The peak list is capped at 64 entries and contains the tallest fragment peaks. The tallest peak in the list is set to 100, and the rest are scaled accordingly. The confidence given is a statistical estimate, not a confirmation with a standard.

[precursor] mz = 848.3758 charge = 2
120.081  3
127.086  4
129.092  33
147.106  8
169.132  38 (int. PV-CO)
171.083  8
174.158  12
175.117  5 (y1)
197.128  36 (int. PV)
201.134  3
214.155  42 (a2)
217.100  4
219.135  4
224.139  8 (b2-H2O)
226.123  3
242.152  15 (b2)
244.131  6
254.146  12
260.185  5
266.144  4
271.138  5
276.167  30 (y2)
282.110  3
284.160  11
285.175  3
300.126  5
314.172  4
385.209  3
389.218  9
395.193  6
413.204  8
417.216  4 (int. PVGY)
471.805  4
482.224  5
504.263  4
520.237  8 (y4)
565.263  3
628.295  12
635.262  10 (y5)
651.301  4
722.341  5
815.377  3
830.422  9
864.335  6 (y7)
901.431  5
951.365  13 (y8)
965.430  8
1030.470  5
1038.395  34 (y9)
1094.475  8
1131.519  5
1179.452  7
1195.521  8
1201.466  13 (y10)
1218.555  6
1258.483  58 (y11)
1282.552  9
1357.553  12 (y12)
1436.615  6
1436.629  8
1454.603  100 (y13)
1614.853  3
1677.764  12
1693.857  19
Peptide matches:
1) QIPVGYSSNDDDETR - 55%
2) QIPVGYSSNDDEDTR - 35%
More than one peptide fits the precursor and some of the fragments.

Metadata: Protease: trypsin.